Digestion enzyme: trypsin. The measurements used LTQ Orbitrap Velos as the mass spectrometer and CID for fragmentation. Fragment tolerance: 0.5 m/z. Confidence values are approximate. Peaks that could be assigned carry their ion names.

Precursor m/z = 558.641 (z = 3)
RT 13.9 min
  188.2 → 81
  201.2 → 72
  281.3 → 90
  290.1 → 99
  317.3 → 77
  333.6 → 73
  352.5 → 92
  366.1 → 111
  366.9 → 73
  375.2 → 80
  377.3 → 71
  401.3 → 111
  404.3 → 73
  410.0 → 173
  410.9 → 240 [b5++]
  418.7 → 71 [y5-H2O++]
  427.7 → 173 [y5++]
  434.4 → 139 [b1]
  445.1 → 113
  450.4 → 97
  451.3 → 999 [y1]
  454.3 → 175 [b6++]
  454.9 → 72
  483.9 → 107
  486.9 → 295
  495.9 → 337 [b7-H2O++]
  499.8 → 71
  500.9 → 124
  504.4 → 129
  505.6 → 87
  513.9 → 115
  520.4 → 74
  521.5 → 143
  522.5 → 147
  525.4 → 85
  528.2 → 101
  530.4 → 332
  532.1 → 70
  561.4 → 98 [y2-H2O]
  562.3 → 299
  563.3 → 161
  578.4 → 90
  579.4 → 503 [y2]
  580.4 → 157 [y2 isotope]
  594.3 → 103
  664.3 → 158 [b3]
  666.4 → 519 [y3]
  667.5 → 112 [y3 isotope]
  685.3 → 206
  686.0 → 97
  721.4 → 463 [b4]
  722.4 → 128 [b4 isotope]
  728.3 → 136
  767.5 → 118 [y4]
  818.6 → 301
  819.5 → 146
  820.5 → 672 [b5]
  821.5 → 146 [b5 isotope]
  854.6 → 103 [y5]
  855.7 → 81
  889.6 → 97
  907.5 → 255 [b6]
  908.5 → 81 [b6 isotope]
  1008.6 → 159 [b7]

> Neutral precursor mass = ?
1672.901 Da, i.e. (m/z − 1.00728) × 3.

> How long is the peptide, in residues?
The peptide has 10 residues.

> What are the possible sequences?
{"[iTRAQ8plex]-EETGVSTSQK[iTRAQ8plex]": 0.99}

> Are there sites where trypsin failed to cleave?
It has none.

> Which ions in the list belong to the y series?
y1, y2, y3, y4 and y5.

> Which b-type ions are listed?
b1, b3, b4, b5, b6 and b7.

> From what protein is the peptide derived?
Mitochondrial import inner membrane translocase subunit Tim21 (Timm21, Q5U2X7, Rattus norvegicus), residues 90 to 99 (shared; other genes: 1).